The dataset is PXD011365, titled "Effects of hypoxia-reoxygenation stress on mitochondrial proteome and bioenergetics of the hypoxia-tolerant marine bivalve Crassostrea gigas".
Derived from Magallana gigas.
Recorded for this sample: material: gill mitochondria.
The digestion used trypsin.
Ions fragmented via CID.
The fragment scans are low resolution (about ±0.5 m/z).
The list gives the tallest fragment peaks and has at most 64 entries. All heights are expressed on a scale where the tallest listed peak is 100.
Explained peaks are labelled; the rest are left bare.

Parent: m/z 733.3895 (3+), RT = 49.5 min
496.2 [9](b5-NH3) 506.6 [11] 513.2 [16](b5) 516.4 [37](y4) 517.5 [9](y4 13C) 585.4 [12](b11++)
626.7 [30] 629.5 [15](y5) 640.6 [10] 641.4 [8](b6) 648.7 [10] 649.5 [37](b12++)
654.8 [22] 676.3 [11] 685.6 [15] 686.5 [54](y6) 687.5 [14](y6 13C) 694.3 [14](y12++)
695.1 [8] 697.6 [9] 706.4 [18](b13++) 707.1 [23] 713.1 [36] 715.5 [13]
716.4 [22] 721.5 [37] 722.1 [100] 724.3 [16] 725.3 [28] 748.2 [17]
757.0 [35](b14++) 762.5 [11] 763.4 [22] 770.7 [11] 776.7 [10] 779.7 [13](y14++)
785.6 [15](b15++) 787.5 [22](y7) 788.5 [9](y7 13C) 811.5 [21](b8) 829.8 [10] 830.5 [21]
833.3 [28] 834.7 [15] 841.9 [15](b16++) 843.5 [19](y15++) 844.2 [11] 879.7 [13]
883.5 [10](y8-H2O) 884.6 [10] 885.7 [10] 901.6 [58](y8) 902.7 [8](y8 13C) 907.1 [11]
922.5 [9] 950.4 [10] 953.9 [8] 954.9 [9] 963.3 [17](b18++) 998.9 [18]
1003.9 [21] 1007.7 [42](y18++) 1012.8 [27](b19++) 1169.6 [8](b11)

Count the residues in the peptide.
20 residues long.

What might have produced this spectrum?
  ALDNVKGLNEDQNTGIEIVR (confidence 99%)